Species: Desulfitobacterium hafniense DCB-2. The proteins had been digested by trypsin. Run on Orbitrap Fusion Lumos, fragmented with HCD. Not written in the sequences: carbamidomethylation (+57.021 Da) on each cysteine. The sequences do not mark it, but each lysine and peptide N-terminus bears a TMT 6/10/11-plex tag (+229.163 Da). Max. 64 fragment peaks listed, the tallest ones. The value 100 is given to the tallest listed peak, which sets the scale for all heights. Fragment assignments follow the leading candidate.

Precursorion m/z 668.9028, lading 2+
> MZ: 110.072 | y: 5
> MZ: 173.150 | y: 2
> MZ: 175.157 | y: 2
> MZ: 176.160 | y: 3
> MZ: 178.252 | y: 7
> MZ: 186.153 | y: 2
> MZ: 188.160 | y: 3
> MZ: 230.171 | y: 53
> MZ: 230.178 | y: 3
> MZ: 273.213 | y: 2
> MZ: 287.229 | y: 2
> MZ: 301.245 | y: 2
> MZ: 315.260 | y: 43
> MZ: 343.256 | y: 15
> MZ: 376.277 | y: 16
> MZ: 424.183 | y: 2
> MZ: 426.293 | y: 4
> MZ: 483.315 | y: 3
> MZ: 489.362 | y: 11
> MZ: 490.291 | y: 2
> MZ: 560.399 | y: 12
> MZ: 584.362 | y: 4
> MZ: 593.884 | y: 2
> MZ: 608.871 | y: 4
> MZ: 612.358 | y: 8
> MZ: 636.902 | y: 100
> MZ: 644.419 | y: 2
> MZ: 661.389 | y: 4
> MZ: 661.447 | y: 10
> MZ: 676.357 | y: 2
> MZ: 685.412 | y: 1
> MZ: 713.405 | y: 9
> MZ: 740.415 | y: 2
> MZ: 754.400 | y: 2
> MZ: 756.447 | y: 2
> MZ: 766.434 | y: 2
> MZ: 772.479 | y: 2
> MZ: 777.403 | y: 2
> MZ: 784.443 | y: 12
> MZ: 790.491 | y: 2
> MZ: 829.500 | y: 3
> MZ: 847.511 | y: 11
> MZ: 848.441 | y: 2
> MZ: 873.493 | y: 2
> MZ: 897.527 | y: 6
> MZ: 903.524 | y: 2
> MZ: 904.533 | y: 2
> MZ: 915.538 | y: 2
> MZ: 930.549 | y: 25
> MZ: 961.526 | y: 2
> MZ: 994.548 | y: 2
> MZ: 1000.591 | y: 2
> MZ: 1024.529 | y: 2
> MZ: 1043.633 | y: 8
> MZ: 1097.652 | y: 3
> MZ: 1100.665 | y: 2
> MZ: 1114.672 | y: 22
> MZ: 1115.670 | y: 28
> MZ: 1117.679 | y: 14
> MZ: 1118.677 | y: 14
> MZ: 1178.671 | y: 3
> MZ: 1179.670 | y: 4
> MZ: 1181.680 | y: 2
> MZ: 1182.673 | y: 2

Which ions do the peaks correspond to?
230.171 is cleaved tag; 315.260 is a1; 343.256 is b1; 376.277 is y1; 426.293 is b2-CH4SO; 483.315 is b3-CH4SO; 489.362 is y2; 490.291 is b2; 560.399 is y3; 612.358 is b4-CH4SO; 636.902 is precursor-CH4SO++; 644.419 is y4-NH3; 661.447 is y4; 676.357 is b4; 713.405 is b5-CH4SO; 772.479 is y5-H2O; 777.403 is b5; 784.443 is b6-CH4SO; 790.491 is y5; 829.500 is y6-H2O; 847.511 is y6; 848.441 is b6; 897.527 is b7-CH4SO; 930.549 is y7-CH4SO; 961.526 is b7; 994.548 is y7

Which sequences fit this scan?
- IM(ox)GETALK, probability 99%

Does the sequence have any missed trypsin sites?
There are none.